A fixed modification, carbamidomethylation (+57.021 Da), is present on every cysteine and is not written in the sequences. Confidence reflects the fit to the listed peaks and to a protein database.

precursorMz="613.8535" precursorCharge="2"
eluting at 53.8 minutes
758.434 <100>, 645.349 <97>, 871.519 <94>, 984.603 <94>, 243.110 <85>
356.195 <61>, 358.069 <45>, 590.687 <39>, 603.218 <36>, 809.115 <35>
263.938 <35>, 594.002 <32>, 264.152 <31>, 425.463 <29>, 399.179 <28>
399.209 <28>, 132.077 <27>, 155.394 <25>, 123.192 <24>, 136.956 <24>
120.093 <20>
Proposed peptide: NQILIFVHSR, 99%
PTMs: none | Chemical formula: C56H91N17O14 | Mass error: -0.6 ppm | Share of listed intensity explained: 57% | Cleavages seen: 5 of 9 | Organism: Plasmodium berghei
Peak annotations: y3 at 399.209; y5 at 645.349; y6 at 758.434; y7 at 871.519; y8 at 984.603; b2 at 243.110; b3 at 356.195

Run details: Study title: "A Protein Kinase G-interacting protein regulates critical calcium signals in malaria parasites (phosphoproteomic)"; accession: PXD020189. The biological material was derived from Plasmodium berghei ANKA. Conditions of this sample: strain: ANKA. Enzyme: trypsin. Acquisition instrument: Orbitrap Fusion Lumos.